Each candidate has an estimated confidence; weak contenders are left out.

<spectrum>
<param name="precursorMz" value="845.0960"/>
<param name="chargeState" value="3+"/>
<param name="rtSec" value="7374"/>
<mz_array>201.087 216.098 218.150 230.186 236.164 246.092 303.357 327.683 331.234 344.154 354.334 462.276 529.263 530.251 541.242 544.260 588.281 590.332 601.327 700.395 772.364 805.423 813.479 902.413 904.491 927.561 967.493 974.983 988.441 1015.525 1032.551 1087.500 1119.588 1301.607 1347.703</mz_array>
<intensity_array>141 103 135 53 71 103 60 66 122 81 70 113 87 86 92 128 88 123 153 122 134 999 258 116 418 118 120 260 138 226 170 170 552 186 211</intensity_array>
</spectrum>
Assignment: EAINMGGVSEVVDLSQVSQQMLAK, probability 99%
Error: +3.9 ppm; Bonds covered: 14 of 23; Order taken from the database: E1-A2, I3-V8, S9-E10, S18-Q19, A23-K24
Ion assignments: 201.087 = b2, 216.098 = internal-SQ, 218.150 = y2, 246.092 = internal-NM, 331.234 = y3, 344.154 = internal-SQQ, 462.276 = y4, 541.242 = b5-H2O, 590.332 = y5, 772.364 = b8, 805.423 = y7, 904.491 = y8, 988.441 = b10, 1015.525 = y9-NH3, 1032.551 = y9, 1087.500 = b11, 1119.588 = y10, 1301.607 = b13, 1347.703 = y12

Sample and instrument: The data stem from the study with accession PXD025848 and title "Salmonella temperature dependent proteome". This sample is of Salmonella enterica subsp. enterica serovar Typhimurium str. 14028S origin. The study examines how Salmonella Typhimurium adapts its proteome to growth outside the host, combining nutrient-rich (LB) or minimal (PCN) medium with growth temperatures from 8 °C to 37 °C. Whole-cell lysates of wild-type cultures at late-log phase were analysed by label-free quantification, with three biological replicates per condition. Each lower temperature was compared with 37 °C in the same medium. Sample conditions: strain: 14028s (NCTC 12023); genotype: wild type; material: whole cell lysate; treatment: growth temperature 20 °C; medium: LB medium. Enzymatic digestion was performed using trypsin. The measurements were made on Q Exactive.